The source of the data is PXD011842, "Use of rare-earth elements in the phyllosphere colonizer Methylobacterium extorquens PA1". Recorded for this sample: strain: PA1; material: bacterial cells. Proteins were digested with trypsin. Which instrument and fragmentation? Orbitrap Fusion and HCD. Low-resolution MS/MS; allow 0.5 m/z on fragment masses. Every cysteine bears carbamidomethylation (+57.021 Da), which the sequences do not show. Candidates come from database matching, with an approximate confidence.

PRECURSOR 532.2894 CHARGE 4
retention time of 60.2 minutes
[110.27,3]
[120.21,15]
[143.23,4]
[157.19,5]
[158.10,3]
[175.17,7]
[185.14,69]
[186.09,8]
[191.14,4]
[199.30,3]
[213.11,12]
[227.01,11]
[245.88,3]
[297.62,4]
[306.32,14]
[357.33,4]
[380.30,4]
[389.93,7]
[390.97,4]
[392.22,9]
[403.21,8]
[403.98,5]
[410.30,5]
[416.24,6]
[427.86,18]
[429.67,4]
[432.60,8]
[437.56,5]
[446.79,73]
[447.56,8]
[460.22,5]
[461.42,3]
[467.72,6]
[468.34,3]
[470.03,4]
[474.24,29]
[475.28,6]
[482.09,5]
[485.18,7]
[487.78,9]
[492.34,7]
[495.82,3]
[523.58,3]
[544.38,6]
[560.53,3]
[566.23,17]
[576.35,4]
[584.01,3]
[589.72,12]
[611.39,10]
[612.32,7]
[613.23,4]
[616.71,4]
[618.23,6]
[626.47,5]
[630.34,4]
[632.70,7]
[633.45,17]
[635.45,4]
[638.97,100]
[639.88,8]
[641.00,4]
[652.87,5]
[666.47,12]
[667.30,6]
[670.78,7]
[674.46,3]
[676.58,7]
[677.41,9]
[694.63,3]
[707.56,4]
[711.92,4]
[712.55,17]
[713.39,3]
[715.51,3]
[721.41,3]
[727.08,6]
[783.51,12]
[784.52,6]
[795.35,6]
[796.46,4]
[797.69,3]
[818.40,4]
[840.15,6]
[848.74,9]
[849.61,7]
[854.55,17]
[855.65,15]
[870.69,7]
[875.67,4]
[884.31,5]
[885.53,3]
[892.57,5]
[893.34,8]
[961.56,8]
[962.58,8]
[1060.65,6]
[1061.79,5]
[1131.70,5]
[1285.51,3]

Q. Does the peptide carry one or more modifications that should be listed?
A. None.

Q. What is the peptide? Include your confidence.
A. VIFAQDRETLVAATHALDR
Probability: 0.99

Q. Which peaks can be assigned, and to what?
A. 110.27 [H immonium]; 120.21 [F immonium]; 175.17 [y1]; 185.14 [a2]; 213.11 [b2]; 306.32 [y5^2]; 392.22 [y7^2]; 403.21 [y3]; 427.86 [y8^2]; 474.24 [y4]; 475.28 [y4 isotope]; 566.23 [y15^3]; 589.72 [y16^3]; 611.39 [y5]; 638.97 [y17^3]; 674.46 [b6]; 712.55 [y6]; 713.39 [y6 isotope]; 727.08 [y13^2]; 783.51 [y7]; 848.74 [y15^2]; 854.55 [y8]; 1060.65 [b9]; 1061.79 [b9 isotope]

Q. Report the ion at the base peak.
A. For m/z 638.97, the assignment is y17^3: the last 17 residues (FAQDRETLVAATHALDR), charge 3+.

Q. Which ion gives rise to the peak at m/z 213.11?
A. For m/z 213.11, the assignment is b2: the first 2 residues (VI), charge 1+.

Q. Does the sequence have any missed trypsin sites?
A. 1 (after R7).